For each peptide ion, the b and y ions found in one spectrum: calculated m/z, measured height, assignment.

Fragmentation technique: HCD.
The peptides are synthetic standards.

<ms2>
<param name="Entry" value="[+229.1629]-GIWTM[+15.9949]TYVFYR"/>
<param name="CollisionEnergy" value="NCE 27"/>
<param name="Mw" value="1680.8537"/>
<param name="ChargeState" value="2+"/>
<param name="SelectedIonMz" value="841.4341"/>
<productMz>175.119 287.192 338.182 400.276 485.251 584.319 586.355 687.403 747.382 834.438 935.486 1096.513 1098.549 1197.618 1507.749</productMz>
<rel>679 310 150 999 140 70 350 190 250 639 150 140 140 220 130</rel>
<label>"y(1)+" "b(1)+" "y(2)+" "b(2)+" "y(3)+" "y(4)+" "b(3)+" "b(4)+" "y(5)+" "b(5)+" "b(6)+" "y(8)+" "b(7)+" "b(8)+" "b(10)+"</label>
</ms2>

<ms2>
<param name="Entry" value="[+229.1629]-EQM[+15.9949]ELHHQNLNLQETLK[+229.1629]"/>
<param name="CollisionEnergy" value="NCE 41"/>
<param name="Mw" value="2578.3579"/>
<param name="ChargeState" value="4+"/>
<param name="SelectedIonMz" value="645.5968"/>
<productMz>359.213 376.276 426.875 464.889 487.271 489.360 502.584 507.250 540.598 575.779 578.293 590.407 634.307 639.809 696.830 719.450 735.370 753.372 763.349 810.393 847.509 866.936 876.433 995.486 1013.492 1150.551</productMz>
<rel>80 999 40 190 120 480 20 70 30 160 20 400 40 180 320 340 30 90 130 180 60 10 160 10 160 20</rel>
<label>"b(1)+" "y(1)+" "b(8)+++" "b(9)+++" "b(2)+" "y(2)+" "b(10)+++" "b(6)++" "b(11)+++" "b(7)++" "b(12)+++" "y(3)+" "b(3)+" "b(8)++" "b(9)++" "y(4)+" "b(16)+++" "b(10)++" "b(4)+" "b(11)++" "y(5)+" "b(12)++" "b(5)+" "b(14)++" "b(6)+" "b(7)+"</label>
</ms2>

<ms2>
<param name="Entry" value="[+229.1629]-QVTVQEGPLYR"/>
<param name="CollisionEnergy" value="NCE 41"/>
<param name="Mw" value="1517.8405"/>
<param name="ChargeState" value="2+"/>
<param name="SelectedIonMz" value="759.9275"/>
<productMz>175.119 338.182 358.229 457.297 558.345 605.341 657.413 734.383 785.472 862.442 914.514 971.536 1062.558 1161.626</productMz>
<rel>999 100 749 260 440 509 190 90 220 90 120 200 150 180</rel>
<label>"y(1)+" "y(2)+" "b(1)+" "b(2)+" "b(3)+" "y(5)+" "b(4)+" "y(6)+" "b(5)+" "y(7)+" "b(6)+" "b(7)+" "y(9)+" "y(10)+"</label>
</ms2>

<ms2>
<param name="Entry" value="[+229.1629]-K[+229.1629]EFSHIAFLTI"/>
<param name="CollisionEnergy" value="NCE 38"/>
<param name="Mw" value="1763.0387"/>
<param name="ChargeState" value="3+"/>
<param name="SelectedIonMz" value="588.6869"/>
<productMz>132.102 233.150 432.273 475.789 544.319 600.861 636.379 709.913 950.571</productMz>
<rel>40 110 10 100 999 220 380 90 20</rel>
<label>"y(1)+" "y(2)+" "b(3)++" "b(4)++" "b(5)++" "b(6)++" "b(7)++" "b(8)++" "b(4)+"</label>
</ms2>